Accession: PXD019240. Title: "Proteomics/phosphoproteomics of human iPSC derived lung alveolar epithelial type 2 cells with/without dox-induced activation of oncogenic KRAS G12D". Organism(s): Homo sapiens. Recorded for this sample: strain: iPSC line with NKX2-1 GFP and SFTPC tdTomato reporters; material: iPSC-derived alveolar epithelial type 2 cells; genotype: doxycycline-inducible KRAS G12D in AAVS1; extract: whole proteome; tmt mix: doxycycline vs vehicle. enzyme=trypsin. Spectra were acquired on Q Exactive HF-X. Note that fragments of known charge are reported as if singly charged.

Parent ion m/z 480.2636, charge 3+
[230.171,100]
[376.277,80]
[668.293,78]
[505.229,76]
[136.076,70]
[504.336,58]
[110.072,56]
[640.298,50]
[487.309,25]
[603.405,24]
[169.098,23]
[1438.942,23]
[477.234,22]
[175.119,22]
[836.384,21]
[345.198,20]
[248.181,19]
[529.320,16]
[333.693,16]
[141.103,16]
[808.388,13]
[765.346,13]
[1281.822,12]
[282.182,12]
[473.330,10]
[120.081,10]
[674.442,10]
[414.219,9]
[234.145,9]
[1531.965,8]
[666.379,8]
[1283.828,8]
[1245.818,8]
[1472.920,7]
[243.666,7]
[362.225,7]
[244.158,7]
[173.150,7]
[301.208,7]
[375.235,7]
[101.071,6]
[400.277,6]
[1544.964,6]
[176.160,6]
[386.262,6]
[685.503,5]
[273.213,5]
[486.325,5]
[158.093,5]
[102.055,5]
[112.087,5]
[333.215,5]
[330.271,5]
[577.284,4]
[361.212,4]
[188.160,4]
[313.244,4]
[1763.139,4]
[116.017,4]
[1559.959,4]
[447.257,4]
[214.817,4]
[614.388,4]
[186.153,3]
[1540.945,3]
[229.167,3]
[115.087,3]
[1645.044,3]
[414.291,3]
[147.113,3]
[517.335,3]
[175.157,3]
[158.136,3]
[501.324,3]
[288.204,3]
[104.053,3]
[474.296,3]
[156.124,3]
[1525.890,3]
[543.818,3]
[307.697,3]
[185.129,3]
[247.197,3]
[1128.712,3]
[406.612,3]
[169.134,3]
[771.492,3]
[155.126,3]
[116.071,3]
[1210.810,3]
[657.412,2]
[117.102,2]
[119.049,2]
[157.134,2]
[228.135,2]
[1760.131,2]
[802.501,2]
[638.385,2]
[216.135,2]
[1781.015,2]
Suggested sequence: (tmt)-DC(cam)YPAVQK(tmt), 99%
Calculated monoisotopic mass: 1437.7692 Da | Bond coverage: 7 of 7 | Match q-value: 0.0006 | From protein: Importin subunit beta-1 (KPNB1, Q14974) | Location: 542-549 | Organism: Homo sapiens | Neutral mass: 1437.769 Da
Annotated peaks: 101.071 imm. Q; 136.076 imm. Y; 141.103 int(PA-CO); 169.098 int(PA); 228.135 int(VQ); 230.171 cleaved tag; 244.158 y2-NH3++; 345.198 b1; 376.277 y1; 477.234 a2; 486.325 y2-H2O; 487.309 y2-NH3; 504.336 y2; 505.229 b2; 603.405 y3; 640.298 a3; 657.412 y4-NH3; 668.293 b3; 674.442 y4; 765.346 b4; 771.492 y5; 808.388 a5; 836.384 b5